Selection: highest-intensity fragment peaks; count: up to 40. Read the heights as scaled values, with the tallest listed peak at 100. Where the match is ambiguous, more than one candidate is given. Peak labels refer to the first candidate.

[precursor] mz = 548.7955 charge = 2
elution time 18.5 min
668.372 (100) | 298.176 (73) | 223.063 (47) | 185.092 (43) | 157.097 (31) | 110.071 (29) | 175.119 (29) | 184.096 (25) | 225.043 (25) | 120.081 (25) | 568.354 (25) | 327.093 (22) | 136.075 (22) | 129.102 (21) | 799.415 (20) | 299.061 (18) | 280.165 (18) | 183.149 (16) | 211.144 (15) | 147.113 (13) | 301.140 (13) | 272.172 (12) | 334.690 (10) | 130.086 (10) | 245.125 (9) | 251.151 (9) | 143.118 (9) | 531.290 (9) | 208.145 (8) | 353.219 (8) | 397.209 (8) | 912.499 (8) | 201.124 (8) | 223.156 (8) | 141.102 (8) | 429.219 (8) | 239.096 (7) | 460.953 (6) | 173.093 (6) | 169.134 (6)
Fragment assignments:
175.119 → y1
272.172 → y2
668.372 → y5
334.690 → y5(2+)
799.415 → y6
912.499 → y7
185.092 → b2
298.176 → b3
429.219 → b4
280.165 → b3-H2O
157.097 → a2
183.149 → int. PL-CO
211.144 → int. PL
397.209 → int. PAK[+100.0160]
Possible sequences: {"SPLMPAK[+100.0160]PR": "very strong"}
PTMs: succinylation on K7
Elemental formula: C48H81N13O14S
Precursor mass error: +1.6 ppm
Bond coverage: 5 of 8
Taxon: Mus musculus
Precursor neutral mass: 1095.576 Da
Residues whose order the peaks leave open: S1-P2, P5-K7

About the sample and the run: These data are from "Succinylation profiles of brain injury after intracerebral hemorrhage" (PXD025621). The sample is from Mus musculus. Brain tissue lysed in urea buffer with nicotinamide and trichostatin A, trypsin-digested, succinyllysine peptides enriched with antibody beads, C18 ZipTip desalting; EASY-nLC 1200 reverse-phase gradient, Q Exactive HF(-X) data-dependent HCD, label-free quantification. Sample details: strain: C57BL/6; material: brain tissue; treatment: sham (saline injection); time: 3 days after surgery; extract: succinyllysine-enriched peptides. The digestion used trypsin. The instrument in this experiment was Q Exactive HF; ions were fragmented by HCD.